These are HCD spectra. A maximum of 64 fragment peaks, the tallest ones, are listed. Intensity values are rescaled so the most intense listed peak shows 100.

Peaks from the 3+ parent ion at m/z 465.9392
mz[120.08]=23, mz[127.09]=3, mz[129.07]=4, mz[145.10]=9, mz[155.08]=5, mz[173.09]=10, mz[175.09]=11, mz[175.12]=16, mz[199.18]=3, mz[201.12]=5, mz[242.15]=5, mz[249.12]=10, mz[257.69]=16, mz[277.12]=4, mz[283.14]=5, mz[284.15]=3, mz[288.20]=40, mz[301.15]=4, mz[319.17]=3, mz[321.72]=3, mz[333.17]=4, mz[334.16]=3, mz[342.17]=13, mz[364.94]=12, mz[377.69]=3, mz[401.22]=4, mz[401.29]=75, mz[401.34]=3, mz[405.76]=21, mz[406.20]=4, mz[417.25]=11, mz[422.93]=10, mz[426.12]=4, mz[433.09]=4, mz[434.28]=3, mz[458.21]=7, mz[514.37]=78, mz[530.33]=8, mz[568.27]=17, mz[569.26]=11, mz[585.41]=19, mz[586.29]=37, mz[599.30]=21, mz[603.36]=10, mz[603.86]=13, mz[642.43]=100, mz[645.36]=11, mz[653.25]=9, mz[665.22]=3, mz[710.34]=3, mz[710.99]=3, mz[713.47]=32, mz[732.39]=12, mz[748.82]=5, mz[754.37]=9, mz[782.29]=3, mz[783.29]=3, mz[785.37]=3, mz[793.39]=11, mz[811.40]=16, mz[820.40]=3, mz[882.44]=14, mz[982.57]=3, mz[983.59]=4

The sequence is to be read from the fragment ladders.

Precursor m/z 465.9392 at 3+ works out to 1394.796 Da neutral mass.

y ions: C-terminus first, starting mass water plus a proton (19.018):
y1 175.12: +156.10 = R
y2 288.20: +113.08 = L/I
y3 401.29: +113.09 = L/I
y4 514.37: +113.08 = L/I
y5 585.41: +71.04 = A
y6 642.43: +57.02 = G
y7 713.47: +71.04 = A
y 982.57: +269.10 = a gap of unknown composition
Step from the last y ion to MH+: 413.23 = a gap of unknown composition

The b ladder begins at 1.007 (a proton) and is read from the N-terminus:
b2 173.09: +172.08 = a mass that would fit A + T
b3 301.15: +128.06 = Q
b 586.29: +285.14 = a mass that would fit E + R, or V + W
b 754.37: +168.08 = a mass that would fit A + P
b 811.40: +57.03 = G
b 882.44: +71.04 = A

b 301.15 plus y 982.57 differs from the neutral mass plus two protons by 113.09 = L/I
b 586.29 plus y 982.57 differs from the neutral mass plus two protons by 172.05 = a mass that would fit D + G
b 586.29 plus y 713.47 differs from the neutral mass plus two protons by 97.05 = P

Together the steps give [172.08 Da]QL[172.05 Da]PAGALLLR, with each open stretch written as its mass. L is written for L/I.

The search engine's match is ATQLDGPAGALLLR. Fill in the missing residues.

Gap 172.08 -> AT (172.085)
Gap 172.05 -> DG (172.048)
The whole peptide comes to 1394.788 Da, against 1394.796 measured.

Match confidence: 0.99
Identified fragments: 129.07 (int AG) | 145.10 (a2) | 155.08 (b2-H2O) | 173.09 (b2) | 175.12 (y1) | 242.15 (int QL) | 257.69 (y4++) | 283.14 (b3-H2O) | 288.20 (y2) | 301.15 (b3) | 321.72 (y6++) | 401.29 (y3) | 405.76 (y8++) | 434.28 (y9++) | 514.37 (y4) | 568.27 (b6-H2O) | 569.26 (b6-NH3) | 585.41 (y5) | 586.29 (b6) | 603.36 (y12-H2O++) | 603.86 (y12-H2O++ 13C) | 642.43 (y6) | 713.47 (y7) | 754.37 (b8) | 793.39 (b9-H2O) | 811.40 (b9) | 882.44 (b10) | 982.57 (y10)